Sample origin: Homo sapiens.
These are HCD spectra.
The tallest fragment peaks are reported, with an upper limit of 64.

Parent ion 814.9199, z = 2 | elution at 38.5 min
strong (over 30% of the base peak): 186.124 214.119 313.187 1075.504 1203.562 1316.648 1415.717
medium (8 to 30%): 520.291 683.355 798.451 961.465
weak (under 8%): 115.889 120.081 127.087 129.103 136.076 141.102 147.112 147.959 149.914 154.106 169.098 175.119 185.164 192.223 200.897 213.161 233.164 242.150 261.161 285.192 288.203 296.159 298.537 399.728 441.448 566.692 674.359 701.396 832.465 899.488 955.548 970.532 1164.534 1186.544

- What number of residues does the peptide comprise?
  The peptide has 13 residues.

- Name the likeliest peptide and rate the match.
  {"NVVLQNFMYTMLR": "very high, 99%"}

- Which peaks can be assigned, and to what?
  120.081 (immonium F); 136.076 (immonium Y); 175.119 (y(1)); 185.164 (VL-CO internal); 186.124 (a(2)); 213.161 (VL internal); 214.119 (b(2)); 242.150 (LQ internal); 285.192 (a(3)); 288.203 (y(2)); 296.159 (b(3)-NH3); 313.187 (b(3)); 520.291 (y(4)); 683.355 (y(5)); 961.465 (y(7)); 1075.504 (y(8)); 1186.544 (y(9)-NH3); 1203.562 (y(9)); 1316.648 (y(10)); 1415.717 (y(11))